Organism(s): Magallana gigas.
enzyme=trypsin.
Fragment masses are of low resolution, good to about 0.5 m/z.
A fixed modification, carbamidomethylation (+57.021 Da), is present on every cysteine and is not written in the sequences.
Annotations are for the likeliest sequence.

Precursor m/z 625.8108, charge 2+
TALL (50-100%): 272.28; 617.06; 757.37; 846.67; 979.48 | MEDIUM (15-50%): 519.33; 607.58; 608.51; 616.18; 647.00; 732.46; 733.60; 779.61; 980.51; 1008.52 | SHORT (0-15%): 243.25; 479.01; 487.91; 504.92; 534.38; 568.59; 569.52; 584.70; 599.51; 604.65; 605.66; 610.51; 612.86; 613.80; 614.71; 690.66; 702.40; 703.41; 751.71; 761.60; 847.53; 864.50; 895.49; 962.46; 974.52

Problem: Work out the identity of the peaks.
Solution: y2 272.28, y4 534.38, y6 732.46, y7 846.67, y8 974.52, y8++ 487.91, b4 519.33, b7 864.50, b8 979.48, y8-H2O++ 479.01, b8-NH3 962.46, prec-H2O++ 617.06, y7 isotope 847.53, b8 isotope 980.51

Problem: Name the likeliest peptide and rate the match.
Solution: YLQNPTFDPR
Assignment confidence: high, 99%

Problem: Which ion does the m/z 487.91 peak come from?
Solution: The peak at m/z 487.91 is assigned to y8++, which represents the last 8 residues (QNPTFDPR), charge 2+.

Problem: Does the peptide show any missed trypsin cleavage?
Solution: The peptide contains none.

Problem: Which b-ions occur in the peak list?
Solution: b4, b7 and b8.